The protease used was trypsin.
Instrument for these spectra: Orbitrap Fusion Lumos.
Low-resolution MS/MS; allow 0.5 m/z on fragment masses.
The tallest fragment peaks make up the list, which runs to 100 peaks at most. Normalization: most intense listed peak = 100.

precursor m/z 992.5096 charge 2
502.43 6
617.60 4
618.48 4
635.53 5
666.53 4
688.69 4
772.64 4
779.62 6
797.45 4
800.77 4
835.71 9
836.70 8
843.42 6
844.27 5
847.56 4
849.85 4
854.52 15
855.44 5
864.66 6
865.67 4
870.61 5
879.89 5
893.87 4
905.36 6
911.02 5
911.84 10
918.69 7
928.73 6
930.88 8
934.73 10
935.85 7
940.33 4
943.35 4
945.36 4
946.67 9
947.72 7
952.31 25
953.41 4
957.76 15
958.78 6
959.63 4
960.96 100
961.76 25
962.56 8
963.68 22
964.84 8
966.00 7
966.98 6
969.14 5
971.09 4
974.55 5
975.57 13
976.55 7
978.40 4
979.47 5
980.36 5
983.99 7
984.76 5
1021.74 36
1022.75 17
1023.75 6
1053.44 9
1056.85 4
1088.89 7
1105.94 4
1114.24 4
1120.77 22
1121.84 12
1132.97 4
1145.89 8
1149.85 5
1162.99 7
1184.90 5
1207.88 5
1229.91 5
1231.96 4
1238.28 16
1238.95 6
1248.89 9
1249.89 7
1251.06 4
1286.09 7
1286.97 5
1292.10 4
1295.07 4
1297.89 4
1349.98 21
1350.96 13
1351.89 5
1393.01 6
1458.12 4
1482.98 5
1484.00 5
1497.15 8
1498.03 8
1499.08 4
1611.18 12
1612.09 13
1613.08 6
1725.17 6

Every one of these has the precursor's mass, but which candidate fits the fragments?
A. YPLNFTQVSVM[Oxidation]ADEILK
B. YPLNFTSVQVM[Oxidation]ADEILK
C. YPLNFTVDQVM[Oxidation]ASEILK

A
In terms of matched b and y ions, the counts are 19 for A, 15 for B and 12 for C.

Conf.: 99%
Interpreted peaks: 635.53 [b5]; 688.69 [y6]; 835.71 [y7]; 847.56 [b7-NH3]; 864.66 [b7]; 865.67 [b7 iso1]; 934.73 [y8]; 935.85 [y8 iso1]; 946.67 [b8-NH3]; 963.68 [b8]; 964.84 [b8 iso1]; 1021.74 [y9]; 1022.75 [y9 iso1]; 1120.77 [y10]; 1121.84 [y10 iso1]; 1149.85 [b10]; 1231.96 [y11-NH3]; 1248.89 [y11]; 1249.89 [y11 iso1]; 1349.98 [y12]; 1350.96 [y12 iso1]; 1482.98 [b13]; 1484.00 [b13 iso1]; 1497.15 [y13]; 1498.03 [y13 iso1]; 1611.18 [y14]; 1612.09 [b14]; 1613.08 [b14 iso1]; 1725.17 [b15]